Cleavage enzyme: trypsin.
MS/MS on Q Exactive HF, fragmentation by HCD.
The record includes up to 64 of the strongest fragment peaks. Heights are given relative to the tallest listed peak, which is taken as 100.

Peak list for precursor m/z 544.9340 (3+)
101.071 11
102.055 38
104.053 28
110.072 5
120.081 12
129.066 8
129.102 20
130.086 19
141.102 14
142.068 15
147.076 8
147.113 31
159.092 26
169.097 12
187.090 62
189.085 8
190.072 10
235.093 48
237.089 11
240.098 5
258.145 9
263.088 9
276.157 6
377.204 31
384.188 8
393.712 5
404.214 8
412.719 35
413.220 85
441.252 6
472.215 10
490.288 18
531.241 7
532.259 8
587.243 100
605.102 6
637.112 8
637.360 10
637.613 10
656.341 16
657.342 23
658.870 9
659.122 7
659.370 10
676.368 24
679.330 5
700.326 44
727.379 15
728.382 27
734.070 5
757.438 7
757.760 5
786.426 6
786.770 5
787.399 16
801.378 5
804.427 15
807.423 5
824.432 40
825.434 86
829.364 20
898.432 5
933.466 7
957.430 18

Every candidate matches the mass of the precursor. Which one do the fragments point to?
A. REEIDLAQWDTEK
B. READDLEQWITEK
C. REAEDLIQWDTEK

Answer: B

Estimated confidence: high, 99%
Peak labels:
m/z 147.113: y1+
m/z 276.157: y2+
m/z 377.204: y3+
m/z 490.288: y4+
m/z 676.368: y5+
m/z 804.427: y6+
m/z 933.466: y7+
m/z 472.215: b4+
m/z 587.243: b5+
m/z 700.326: b6+
m/z 829.364: b7+
m/z 957.430: b8+
m/z 679.330: b11++
m/z 129.102: y1-H2O+
m/z 130.086: y1-NH3+
m/z 258.145: y2-H2O+
m/z 787.399: y6-NH3+
m/z 393.712: y6-H2O++
m/z 801.378: a7+
m/z 101.071: imm. Q
m/z 102.055: imm. E
m/z 159.092: imm. W
Another precursor seems to contribute: MMPASQFFK [z=2] - b2+ 263.088, y3+ 441.252, y5+ 656.341, y6+ 727.379, y7+ 824.432